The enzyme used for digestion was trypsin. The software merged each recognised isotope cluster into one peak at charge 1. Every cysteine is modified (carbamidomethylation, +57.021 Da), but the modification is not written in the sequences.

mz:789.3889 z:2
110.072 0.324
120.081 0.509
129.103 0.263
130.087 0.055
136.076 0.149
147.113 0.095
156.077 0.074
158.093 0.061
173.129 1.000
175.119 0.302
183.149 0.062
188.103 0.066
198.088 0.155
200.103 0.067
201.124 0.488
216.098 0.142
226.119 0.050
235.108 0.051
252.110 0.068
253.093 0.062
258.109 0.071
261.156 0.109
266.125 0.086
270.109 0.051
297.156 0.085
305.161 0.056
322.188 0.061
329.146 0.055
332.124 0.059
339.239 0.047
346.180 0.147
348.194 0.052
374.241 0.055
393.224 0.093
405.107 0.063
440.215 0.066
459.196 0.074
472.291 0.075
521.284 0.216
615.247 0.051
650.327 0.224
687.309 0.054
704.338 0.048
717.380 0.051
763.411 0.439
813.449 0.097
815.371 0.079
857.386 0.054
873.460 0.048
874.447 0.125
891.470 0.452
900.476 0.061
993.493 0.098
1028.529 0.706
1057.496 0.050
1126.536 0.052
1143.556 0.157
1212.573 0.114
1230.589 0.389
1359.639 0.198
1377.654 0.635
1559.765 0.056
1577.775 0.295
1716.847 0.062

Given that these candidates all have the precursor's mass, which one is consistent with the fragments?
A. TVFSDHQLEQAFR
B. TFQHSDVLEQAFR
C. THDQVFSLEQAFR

Answer: A (TVFSDHQLEQAFR).

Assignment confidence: firm
Ion assignments:
mz,ion
175.119,y1
322.188,y2
393.224,y3
521.284,y4
650.327,y5
763.411,y6
891.470,y7
1028.529,y8
1143.556,y9
1230.589,y10
1377.654,y11
201.124,b2
348.194,b3
687.309,b6
815.371,b7
1057.496,b9
158.093,y1-NH3
305.161,y2-NH3
873.460,y7-H2O
874.447,y7-NH3
1126.536,y9-NH3
1212.573,y10-H2O
1359.639,y11-H2O
173.129,a2
1577.775,prec
200.103,internal QA
235.108,internal FS
253.093,internal DH
258.109,internal EQ
266.125,internal HQ
329.146,internal EQA
110.072,H immonium
120.081,F immonium